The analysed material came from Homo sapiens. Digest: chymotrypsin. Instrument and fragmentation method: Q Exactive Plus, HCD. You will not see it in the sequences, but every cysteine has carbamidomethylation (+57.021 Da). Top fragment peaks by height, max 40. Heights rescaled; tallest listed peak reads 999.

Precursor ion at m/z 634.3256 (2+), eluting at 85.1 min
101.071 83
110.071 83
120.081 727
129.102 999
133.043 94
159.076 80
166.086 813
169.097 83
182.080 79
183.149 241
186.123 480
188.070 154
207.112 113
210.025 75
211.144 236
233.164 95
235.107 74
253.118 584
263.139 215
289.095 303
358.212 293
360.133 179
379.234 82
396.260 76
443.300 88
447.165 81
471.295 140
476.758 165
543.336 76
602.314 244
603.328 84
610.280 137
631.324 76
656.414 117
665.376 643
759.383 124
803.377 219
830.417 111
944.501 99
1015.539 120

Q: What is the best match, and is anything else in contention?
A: GKPIFICQASF
Certainty: 99%

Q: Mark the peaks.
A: 101.071 = imm. Q, 120.081 = imm. F, 133.043 = imm. C(cam), 166.086 = y(1), 169.097 = b(2)-NH3, 186.123 = b(2), 235.107 = y(2)-H2O, 253.118 = y(2), 358.212 = internal PIF, 360.133 = internal CQA, 379.234 = b(4)-NH3, 396.260 = b(4), 447.165 = internal CQAS, 471.295 = internal PIFI, 631.324 = internal PIFIC, 656.414 = b(6), 759.383 = internal PIFICQ, 944.501 = b(8), 1015.539 = b(9)

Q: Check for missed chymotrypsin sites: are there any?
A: Yes, 1: after F5.